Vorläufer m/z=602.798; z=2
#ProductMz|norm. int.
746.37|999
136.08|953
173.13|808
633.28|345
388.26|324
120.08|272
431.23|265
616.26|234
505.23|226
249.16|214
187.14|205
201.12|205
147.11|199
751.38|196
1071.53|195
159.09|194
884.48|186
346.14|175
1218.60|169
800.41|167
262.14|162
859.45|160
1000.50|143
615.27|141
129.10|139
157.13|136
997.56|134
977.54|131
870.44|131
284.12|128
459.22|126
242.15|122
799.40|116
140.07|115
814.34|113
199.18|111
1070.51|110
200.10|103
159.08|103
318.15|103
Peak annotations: y1 +K at 147.11, y2 +D at 262.14, y4 +NE at 505.23, y5 +Q at 633.28, y6 +L at 746.37, y7 +I at 859.45, b3 +[Gln->pyro-Glu]-QAY at 346.14, b4 +I at 459.22, y1-H2O at 129.10, y5-H2O at 615.27, y5-NH3 at 616.26, a3 at 318.15, a4 at 431.23, int LQ at 242.15, imm Y at 136.08
Sequence: [Gln->pyro-Glu]-QAYILQNEDK, 99%
PTMs: cyclisation to pyroglutamate on the N-terminus
Elemental formula: C53H81N13O19
Bonds covered: 6 of 9
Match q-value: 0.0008
Protein match: Aerobic glycerol-3-phosphate dehydrogenase (glpD, P13035)
Residues: 244-253

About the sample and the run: Species in the dataset: Escherichia coli and Saccharomyces cerevisiae. Sample conditions: material: recombinant Trx-Pol32 RBM (aa 248-264) fusion protein expressed in E. coli; treatment: in vitro kinase reaction with TAP-tagged Cka2. The protease used was trypsin. Precursors were fragmented using HCD; instrument: Orbitrap Exploris 480.